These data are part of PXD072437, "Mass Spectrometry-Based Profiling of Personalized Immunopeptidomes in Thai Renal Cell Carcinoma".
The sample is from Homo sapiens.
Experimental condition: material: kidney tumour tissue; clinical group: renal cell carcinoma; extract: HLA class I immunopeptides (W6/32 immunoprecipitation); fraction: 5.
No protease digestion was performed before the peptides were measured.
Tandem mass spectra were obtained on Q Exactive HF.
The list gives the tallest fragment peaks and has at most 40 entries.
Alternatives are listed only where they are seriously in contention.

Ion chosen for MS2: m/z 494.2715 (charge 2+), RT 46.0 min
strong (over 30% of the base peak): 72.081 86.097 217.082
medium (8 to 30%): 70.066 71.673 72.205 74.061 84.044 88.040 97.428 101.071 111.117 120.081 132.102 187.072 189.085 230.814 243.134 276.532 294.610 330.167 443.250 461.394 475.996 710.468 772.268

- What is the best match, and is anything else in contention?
  SELLVADQL, near certain, 98%

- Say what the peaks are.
  immonium V 72.08 | immonium E-H2O 84.04 | immonium L/I 86.10 | immonium D 88.04 | immonium Q 101.07 | y_1 132.10 | internal AD 187.07 | a_2 189.09 | b_2 217.08 | y_2-NH3 243.13 | b_3 330.17 | b_4 443.25

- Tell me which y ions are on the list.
  y1.

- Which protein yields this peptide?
  Extended synaptotagmin-1 (ESYT1, Q9BSJ8), residues 881 to 889.

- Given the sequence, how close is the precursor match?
  m/z calculated: 494.2715. Resulting error: 0.0 ppm.